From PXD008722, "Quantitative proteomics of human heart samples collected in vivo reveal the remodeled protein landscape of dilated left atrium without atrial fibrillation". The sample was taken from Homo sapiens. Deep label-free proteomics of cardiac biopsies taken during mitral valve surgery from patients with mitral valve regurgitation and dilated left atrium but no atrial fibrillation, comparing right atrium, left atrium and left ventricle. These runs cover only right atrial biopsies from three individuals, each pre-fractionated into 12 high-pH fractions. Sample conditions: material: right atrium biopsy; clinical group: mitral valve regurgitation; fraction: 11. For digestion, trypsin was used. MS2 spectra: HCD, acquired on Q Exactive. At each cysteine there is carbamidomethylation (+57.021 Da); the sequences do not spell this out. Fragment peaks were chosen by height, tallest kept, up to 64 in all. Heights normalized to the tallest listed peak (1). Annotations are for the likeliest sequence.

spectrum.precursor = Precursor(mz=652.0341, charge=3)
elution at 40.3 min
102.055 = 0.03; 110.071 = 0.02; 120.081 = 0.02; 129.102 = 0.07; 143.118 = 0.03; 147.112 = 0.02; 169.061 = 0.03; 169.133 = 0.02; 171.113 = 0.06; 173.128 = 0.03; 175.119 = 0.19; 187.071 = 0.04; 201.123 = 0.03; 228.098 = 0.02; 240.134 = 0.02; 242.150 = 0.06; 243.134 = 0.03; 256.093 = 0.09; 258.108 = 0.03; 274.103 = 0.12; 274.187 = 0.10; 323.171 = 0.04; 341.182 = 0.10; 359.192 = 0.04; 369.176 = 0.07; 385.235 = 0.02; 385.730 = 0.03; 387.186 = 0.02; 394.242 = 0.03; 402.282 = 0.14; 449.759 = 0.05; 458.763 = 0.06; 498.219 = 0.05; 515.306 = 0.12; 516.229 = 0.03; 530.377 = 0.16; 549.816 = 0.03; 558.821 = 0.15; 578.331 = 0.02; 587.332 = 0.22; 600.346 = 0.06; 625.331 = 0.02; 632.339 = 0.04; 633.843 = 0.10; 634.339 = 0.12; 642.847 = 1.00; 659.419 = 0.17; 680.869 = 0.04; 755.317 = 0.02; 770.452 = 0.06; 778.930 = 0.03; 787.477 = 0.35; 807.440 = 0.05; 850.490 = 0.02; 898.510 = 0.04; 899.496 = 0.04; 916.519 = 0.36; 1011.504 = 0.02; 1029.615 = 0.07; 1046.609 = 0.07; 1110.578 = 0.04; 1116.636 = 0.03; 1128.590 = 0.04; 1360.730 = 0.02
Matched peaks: 175.119 = y1, 274.187 = y2, 600.346 = y5, 850.490 = y7, 1046.609 = y9, 1360.730 = y13, 680.869 = y13 2+, 778.930 = y15 2+, 807.440 = y16 2+, 171.113 = b2, 242.150 = b3, 143.118 = a2, 102.055 = imm(E), 110.071 = imm(H)
Call: VAAVGPVGAGEPVHLPQTVR 0.99
Calculated mass: 1953.0796 Da; Matched intensity: 15%; Cleavages seen: 10 of 19; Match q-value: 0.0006; Species: Homo sapiens; Measured neutral mass: 1953.080 Da